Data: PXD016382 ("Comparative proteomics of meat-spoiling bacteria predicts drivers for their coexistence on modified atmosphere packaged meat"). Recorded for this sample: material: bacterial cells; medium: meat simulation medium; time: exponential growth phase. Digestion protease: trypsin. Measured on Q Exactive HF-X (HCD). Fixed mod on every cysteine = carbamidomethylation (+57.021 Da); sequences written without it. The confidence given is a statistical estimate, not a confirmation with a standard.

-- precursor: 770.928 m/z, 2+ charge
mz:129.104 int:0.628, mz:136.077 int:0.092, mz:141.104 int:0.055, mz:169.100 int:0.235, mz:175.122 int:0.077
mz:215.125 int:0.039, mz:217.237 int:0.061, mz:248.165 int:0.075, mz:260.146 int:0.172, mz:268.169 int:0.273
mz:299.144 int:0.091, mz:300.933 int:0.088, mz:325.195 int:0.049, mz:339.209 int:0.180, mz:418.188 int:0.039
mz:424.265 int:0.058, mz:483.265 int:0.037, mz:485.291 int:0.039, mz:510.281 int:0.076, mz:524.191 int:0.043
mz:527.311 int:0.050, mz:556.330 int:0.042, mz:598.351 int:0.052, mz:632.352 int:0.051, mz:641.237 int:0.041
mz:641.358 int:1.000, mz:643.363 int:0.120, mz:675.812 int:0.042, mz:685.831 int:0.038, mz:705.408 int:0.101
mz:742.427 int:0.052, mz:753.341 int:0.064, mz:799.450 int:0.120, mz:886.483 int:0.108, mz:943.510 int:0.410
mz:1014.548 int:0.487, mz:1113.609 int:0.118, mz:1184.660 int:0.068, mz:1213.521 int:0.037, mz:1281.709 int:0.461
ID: MKPAVAGSGVSAGGPVR
Certainty: 99%
Other possibilities: -
Modifications: none; Monoisotopic mass: 1539.8191 Da; Share of listed intensity explained: 75%; Backbone bonds with an ion: 13 of 16; Measured neutral mass: 1539.841 Da; Peptide ends: one end was not made by the enzyme; Order not fixed by the main ion series: G13-V16
Matched peaks: {"y15^2": 641.358, "y12": 1014.548, "y15": 1281.709, "y11": 943.510, "internal PAV": 268.169, "internal PA": 169.100, "internal PAVA": 339.209, "b2": 260.146, "y7": 643.363, "y9": 799.450, "y13": 1113.609, "y10": 886.483, "y16^2": 705.408, "y1": 175.122, "b5-NH3": 510.281, "y14": 1184.660, "internal PA-CO": 141.104, "y8": 742.427, "b6": 598.351, "y15-H2O^2": 632.352, "b5": 527.311, "y6": 556.330, "y5": 485.291, "internal PAVAGS": 483.265}